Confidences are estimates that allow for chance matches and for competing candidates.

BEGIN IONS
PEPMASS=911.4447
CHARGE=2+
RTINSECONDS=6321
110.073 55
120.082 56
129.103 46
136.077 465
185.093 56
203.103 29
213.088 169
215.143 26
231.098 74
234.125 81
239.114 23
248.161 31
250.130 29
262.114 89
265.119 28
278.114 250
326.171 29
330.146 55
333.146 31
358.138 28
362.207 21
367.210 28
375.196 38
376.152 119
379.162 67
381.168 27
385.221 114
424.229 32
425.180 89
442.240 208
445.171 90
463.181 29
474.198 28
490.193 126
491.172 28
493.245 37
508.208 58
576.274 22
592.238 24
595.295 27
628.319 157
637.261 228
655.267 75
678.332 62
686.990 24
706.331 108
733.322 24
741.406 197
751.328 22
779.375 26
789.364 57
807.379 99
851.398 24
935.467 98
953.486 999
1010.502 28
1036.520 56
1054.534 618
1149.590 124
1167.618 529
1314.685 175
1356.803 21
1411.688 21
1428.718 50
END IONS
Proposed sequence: ETYNFLTPDLWGHTK
Confidence: 99%
Close rivals: none close
PTMs: none | Calculated mass: 1820.8733 Da | Mass error: +0.8 ppm | Matched intensity: 82% | Bond coverage: 11 of 14 | Precursor neutral mass: 1820.875 Da | Order not shown by the fragments: E1-T2, P8-D9, T14-K15
Ions assigned: 110.073 is H immonium, 120.082 is F immonium, 129.103 is y1-H2O+, 136.077 is Y immonium, 203.103 is a2+, 213.088 is b2-H2O+, 231.098 is b2+, 239.114 is int. HT, 248.161 is y2+, 265.119 is int. TY, 278.114 is int. YN, 326.171 is int. PDL, 362.207 is int. FLT, 367.210 is y3-H2O+, 376.152 is b3-H2O+, 379.162 is int. TYN, 381.168 is int. WGH, 385.221 is y3+, 424.229 is y4-H2O+, 425.180 is int. YNF, 442.240 is y4+, 490.193 is b4-H2O+, 508.208 is b4+, 628.319 is y5+, 637.261 is b5-H2O+, 655.267 is b5+, 706.331 is int. PDLWGH, 741.406 is y6+, 751.328 is b6-NH3+, 851.398 is b7-H2O+, 935.467 is y8-H2O+, 953.486 is y8+, 1036.520 is y9-H2O+, 1054.534 is y9+, 1167.618 is y10+, 1314.685 is y11+, 1428.718 is y12+

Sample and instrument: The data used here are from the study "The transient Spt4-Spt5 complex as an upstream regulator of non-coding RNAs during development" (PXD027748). The sample derives from Paramecium tetraurelia. The sample: material: whole-cell extract; time: beginning of sexual cycle (meiosis); medium: WGP medium, then starved; extract: anti-FLAG immunoprecipitate. Proteolytic enzyme: trypsin. The measurements were made on Q Exactive.